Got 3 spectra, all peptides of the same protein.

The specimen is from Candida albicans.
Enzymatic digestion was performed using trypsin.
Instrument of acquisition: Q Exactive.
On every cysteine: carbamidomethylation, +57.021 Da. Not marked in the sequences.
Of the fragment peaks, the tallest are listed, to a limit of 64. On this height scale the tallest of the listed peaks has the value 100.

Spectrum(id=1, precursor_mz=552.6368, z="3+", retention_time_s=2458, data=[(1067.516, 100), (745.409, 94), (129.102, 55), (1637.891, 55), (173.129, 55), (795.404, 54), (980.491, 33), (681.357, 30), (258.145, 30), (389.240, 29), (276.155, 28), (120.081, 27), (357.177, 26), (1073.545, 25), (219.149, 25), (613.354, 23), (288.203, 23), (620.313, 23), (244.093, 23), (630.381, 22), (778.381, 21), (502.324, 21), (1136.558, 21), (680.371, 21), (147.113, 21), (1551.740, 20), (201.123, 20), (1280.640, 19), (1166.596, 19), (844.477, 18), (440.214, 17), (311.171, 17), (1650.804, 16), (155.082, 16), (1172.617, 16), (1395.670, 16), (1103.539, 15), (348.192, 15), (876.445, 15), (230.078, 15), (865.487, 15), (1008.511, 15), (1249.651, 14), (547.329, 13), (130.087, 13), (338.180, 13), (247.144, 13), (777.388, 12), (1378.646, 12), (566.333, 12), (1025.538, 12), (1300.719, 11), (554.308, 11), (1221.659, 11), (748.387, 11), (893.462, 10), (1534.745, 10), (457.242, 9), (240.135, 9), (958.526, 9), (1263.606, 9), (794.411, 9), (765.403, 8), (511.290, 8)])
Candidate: QAGVKVDNVDQLIEK, high
Labelled peaks: y1 147.113; y2 276.155; y3 389.240; y4 502.324; y5 630.381; y6 745.409; y7 844.477; y8 958.526; y9 1073.545; y10 1172.617; y11 1300.719; y1-H2O 129.102; y1-NH3 130.087; y2-H2O 258.145; y5-NH3 613.354; b4-H2O 338.180; b6-NH3 566.333; b7-H2O 680.371; b7-NH3 681.357; b8-H2O 794.411; b8-NH3 795.404; b10-H2O 1008.511; b11-H2O 1136.558; b12-H2O 1249.651; internal DQL 357.177; internal KVDN 457.242

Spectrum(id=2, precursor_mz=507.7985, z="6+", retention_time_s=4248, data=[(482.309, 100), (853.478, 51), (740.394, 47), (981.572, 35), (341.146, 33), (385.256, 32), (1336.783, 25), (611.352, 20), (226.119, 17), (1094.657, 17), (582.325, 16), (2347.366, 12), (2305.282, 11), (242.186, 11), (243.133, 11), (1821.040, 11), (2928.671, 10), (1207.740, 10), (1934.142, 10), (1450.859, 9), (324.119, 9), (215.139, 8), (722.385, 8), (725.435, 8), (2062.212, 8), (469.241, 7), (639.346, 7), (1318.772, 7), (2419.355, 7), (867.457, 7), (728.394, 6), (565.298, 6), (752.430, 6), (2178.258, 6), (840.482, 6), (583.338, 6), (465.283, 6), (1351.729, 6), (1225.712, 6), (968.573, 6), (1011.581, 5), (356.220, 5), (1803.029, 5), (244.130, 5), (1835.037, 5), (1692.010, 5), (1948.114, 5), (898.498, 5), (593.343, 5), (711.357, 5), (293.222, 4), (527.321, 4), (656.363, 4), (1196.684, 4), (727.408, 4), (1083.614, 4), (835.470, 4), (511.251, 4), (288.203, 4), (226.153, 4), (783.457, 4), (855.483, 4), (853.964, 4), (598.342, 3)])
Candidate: LKPQDLGIDKIENKLEILKIEEPPIR, high
Labelled peaks: y2 288.203; y3 385.256; y4 482.309; y5 611.352; y6 740.394; y7 853.478; y8 981.572; y9 1094.657; y10 1207.740; y11 1336.783; y12^2+ 725.435; y14 1692.010; y15 1821.040; y16 1934.142; y17 2062.212; y20 2347.366; y25 2928.671; b2 242.186; b5 582.325; b7 752.430; b16 1835.037; b17 1948.114; y4-NH3 465.283; y5-H2O 593.343; y6-H2O 722.385; y7-H2O 835.470; y11-H2O 1318.772; y15-H2O 1803.029; b5-NH3 565.298; internal IE-CO 215.139; internal PQ 226.119; internal KP 226.153; internal IE 243.133; internal DK 244.130; internal PQD 341.146; internal LEI 356.220; internal KPQD 469.241; internal PQDLG 511.251

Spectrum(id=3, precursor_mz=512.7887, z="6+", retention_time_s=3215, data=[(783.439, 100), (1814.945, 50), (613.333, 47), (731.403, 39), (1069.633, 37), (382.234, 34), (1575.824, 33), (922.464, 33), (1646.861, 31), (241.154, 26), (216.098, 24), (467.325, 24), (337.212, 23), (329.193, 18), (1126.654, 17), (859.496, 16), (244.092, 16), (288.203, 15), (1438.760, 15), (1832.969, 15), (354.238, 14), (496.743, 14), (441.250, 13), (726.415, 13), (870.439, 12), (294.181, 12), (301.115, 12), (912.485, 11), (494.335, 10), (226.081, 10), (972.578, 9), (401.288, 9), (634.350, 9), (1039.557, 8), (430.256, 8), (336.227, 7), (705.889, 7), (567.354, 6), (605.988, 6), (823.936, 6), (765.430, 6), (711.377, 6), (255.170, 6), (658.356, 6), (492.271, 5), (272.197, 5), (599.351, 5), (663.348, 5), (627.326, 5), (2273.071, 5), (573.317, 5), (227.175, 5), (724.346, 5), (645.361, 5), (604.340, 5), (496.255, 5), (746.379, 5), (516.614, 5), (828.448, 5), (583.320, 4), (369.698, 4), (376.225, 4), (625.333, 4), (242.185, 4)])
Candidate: LRENNKDLVENIHAVSIGPLKSQDILR, high
Labelled peaks: y2 288.203; y3 401.288; y6 731.403; y7 859.496; y7^2+ 430.256; y8 972.578; y9 1069.633; y10 1126.654; y10^3+ 376.225; b5 627.326; b7 870.439; b8^2+ 492.271; b11^2+ 663.348; b12 1438.760; b13 1575.824; b14 1646.861; b14^2+ 823.936; b16 1832.969; b4-NH3 496.255; b6-NH3^2+ 369.698; b12-NH3^2+ 711.377; b16-H2O 1814.945
Looks chimeric with: NEGITAFFK/2 at m/z 513.77, with b2 244.092; y2 294.181; b3 301.115; y3 441.250; y5 613.333; y6 726.415; y7 783.439; y8 912.485

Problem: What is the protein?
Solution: Probable electron transfer flavoprotein subunit beta (CAALFM_CR09510CA, A0A1D8PTZ6).

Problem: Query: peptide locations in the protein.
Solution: LRENNKDLVENIHAVSIGPLKSQDILR (53-79), LKPQDLGIDKIENKLEILKIEEPPIR (219-244), QAGVKVDNVDQLIEK (245-259).

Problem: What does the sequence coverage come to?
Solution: They account for 68 of the protein's 266 residues (26%).